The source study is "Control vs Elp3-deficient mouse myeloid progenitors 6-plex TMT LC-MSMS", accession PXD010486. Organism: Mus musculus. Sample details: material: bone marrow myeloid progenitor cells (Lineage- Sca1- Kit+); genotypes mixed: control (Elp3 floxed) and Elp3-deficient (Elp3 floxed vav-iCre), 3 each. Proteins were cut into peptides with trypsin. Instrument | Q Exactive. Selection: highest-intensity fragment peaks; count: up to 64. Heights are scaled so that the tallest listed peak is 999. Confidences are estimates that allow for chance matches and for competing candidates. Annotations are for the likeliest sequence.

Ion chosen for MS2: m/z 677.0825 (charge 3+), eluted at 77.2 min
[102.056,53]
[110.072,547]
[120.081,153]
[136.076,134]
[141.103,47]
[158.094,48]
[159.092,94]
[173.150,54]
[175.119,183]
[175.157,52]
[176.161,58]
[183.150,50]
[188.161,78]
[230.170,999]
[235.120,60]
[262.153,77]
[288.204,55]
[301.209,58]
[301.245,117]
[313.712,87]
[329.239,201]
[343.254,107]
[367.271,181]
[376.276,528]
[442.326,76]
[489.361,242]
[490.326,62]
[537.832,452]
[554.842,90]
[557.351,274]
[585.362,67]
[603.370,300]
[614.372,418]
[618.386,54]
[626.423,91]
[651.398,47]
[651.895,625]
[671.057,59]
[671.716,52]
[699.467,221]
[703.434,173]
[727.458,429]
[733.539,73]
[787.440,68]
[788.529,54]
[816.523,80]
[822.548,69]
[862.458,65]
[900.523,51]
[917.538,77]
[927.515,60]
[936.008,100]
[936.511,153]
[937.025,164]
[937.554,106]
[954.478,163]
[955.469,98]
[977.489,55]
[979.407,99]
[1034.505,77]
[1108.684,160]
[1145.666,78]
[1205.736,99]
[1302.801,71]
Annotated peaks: y1 (376.276), y2 (733.539), y2²⁺ (367.271), y5 (1108.684), y5²⁺ (554.842), y6 (1205.736), y6²⁺ (603.370), y7²⁺ (651.895), b1 (329.239), b2 (442.326), b3 (557.351), b4 (614.372), b5 (727.458), a1 (301.245), int. PPPYDK(+229.16) (927.515), immonium Y (136.076), whole tag (230.170)
Candidate peptides:
1) (+229.16)-VLDGIPPPYDK(+229.16)K(+229.16), 0.99
Modifications: a TMT 6/10/11-plex tag on the N-terminus, a TMT 6/10/11-plex tag on K11 and a TMT 6/10/11-plex tag on K12 | Elemental formula: C87[13C]12H160N17[15N]3O24 | Calculated mass: 2028.2228 Da | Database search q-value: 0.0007 | Neutral mass: 2028.226 Da | Residues whose order the peaks leave open: P8-D10